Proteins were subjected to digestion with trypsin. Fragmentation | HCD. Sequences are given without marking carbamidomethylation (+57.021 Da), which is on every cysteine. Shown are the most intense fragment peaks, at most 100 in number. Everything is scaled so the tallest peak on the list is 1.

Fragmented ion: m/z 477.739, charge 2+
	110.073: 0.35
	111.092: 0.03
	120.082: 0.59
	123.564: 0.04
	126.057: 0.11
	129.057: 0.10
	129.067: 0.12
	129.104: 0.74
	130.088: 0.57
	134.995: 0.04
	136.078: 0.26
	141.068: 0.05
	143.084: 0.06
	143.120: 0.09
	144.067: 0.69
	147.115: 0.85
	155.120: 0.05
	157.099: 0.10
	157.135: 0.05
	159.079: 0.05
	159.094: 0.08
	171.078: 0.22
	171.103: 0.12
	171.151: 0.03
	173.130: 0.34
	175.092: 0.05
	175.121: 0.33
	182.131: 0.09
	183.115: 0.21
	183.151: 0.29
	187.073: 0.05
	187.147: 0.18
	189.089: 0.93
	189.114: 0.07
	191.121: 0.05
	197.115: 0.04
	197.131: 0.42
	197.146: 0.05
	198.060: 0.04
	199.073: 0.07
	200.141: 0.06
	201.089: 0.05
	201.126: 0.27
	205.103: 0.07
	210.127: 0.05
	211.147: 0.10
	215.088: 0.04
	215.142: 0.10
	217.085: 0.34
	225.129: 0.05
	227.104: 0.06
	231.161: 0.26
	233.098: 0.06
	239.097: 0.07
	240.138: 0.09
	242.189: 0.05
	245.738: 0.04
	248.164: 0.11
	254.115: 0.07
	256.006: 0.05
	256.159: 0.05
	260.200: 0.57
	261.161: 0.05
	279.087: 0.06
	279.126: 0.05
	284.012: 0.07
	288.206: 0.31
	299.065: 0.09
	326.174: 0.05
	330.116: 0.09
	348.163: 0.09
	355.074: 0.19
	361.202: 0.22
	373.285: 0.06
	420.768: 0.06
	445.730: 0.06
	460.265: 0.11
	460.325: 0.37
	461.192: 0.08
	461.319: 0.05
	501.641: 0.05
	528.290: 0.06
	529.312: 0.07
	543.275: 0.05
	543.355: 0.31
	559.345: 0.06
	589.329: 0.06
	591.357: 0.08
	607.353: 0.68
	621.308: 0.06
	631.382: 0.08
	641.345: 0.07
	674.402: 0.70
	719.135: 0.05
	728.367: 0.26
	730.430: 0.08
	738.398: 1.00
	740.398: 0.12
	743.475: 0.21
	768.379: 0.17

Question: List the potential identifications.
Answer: DTMM[Oxidation]SLLK
Probability correct: 98%

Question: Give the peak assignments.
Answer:
147.115 → y1+
260.200 → y2+
373.285 → y3+
607.353 → y5+
738.398 → y6+
217.085 → b2+
129.104 → y1-H2O+
130.088 → y1-NH3+
242.189 → y2-H2O+
543.355 → y5-CH4SO+
674.402 → y6-CH4SO+
199.073 → b2-H2O+
330.116 → b3-H2O+
189.089 → a2+
348.163 → internal M[Oxidation]SL

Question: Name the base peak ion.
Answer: Identity of m/z 738.398: y6+ - the last 6 residues (MMSLLK), charge 1+.

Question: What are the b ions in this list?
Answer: b2.

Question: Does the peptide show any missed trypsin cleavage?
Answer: None were missed.